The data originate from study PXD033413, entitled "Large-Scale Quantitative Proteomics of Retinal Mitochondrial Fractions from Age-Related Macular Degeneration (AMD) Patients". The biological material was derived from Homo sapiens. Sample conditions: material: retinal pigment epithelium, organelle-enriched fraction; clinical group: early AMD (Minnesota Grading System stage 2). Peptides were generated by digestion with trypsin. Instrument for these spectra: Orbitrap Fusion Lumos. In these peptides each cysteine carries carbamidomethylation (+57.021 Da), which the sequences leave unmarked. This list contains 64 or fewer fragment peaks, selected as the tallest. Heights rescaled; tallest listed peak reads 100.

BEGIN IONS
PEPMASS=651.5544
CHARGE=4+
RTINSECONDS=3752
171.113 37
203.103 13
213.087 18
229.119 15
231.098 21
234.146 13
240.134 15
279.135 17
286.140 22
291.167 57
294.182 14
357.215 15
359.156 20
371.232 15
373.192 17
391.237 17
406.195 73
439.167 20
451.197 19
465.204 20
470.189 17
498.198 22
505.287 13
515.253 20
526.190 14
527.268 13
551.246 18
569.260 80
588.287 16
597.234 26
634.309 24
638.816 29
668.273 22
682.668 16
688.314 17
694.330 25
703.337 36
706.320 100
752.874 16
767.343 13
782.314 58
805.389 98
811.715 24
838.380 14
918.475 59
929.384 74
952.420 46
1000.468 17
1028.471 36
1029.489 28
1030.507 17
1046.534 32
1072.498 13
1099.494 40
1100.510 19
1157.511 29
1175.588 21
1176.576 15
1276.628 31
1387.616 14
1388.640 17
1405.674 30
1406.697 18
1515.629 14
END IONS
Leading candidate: GIDSEGHAANFVETEQIVHYN[Deamidated]GSK - near certain
Modifications: deamidation on N21; Formula: C112H167N31O41; Monoisotopic mass: 2602.1936 Da; Precursor mass error: -1.9 ppm; Backbone bonds with an ion: 17 of 23; Order taken from the database: G1-I2, S4-A8, S23-K24
Assignments: 234.146 y2+ | 291.167 y3+ | 406.195 y4+ | 569.260 y5+ | 706.320 y6+ | 805.389 y7+ | 918.475 y8+ | 1046.534 y9+ | 1175.588 y10+ | 588.287 y10++ | 1276.628 y11+ | 638.816 y11++ | 1405.674 y12+ | 703.337 y12++ | 752.874 y13++ | 811.715 y22+++ | 171.113 b2+ | 286.140 b3+ | 767.343 b8+ | 838.380 b9+ | 952.420 b10+ | 1099.494 b11+ | 551.246 y5-H2O+ | 688.314 y6-H2O+ | 515.253 y9-NH3++ | 1388.640 y12-NH3+ | 694.330 y12-H2O++ | 203.103 int(ET-CO) | 213.087 int(ET-H2O) | 229.119 int(ID) | 231.098 int(ET) | 359.156 int(TEQ)